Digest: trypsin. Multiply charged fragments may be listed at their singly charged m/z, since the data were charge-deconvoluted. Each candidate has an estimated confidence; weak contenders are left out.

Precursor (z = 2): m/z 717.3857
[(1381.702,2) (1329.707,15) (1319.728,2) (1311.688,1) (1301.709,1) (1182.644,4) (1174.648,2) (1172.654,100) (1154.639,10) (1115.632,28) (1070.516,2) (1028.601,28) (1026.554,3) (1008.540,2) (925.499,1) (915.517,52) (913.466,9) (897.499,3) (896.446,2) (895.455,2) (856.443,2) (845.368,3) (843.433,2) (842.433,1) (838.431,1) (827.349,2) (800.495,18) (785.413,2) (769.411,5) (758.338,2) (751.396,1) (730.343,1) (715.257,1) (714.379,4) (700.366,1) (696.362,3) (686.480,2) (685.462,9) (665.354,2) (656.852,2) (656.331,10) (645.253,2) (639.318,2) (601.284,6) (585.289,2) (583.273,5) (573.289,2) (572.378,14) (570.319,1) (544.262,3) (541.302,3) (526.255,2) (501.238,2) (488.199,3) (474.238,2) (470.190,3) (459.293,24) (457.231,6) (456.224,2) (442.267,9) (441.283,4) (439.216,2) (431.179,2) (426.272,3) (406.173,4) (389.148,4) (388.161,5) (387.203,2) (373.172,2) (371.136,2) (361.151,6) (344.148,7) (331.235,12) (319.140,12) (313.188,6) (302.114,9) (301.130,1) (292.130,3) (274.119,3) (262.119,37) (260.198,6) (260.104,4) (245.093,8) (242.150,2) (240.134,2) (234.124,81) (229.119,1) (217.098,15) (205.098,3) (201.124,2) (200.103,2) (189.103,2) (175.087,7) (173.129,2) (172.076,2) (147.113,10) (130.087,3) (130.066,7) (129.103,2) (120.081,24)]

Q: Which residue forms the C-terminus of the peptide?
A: K (lysine).

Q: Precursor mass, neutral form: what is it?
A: 1432.757 Da = 2 × (m/z − 1.00728).

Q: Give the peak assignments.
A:
ion	m/z
y11	1172.65
a2	234.12
y8	915.52
b2	262.12
y10	1115.63
y9	1028.60
y4	459.29
imm. F	120.08
y7	800.50
y5	572.38
y3	331.24
b3	319.14
y11-H2O	1154.64
y1	147.11
y6	685.46
b3-NH3	302.11
y4-NH3	442.27
b2-NH3	245.09
internal LDD	344.15
internal LDDL	457.23
y2	260.20
internal IQA	313.19
b4-H2O	388.16
b4	406.17
y4-H2O	441.28
b4-NH3	389.15
internal FGS	292.13
internal LIQA	426.27
internal FG	205.10
y1-NH3	130.09
internal FGS-H2O	274.12
y8-H2O	897.50
b8-NH3	845.37
y1-H2O	129.10
internal IQ	242.15
internal QA	200.10
internal SL	201.12
y12	1319.73
internal GSLD	373.17
internal SL-CO	173.13
internal SLDD	431.18
b3-H2O	301.13
internal LD	229.12
y12-H2O	1301.71

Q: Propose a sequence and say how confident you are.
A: NFGSLDDLIQAIK (confidence 99%)

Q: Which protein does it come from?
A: Riboflavin kinase (LOC113499353, A0A7E5W5V1, Trichoplusia ni), residues 129 to 141.

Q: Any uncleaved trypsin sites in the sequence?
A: The peptide contains none.

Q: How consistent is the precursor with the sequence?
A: Calculation gives m/z 717.3854, hence an error of +0.5 ppm.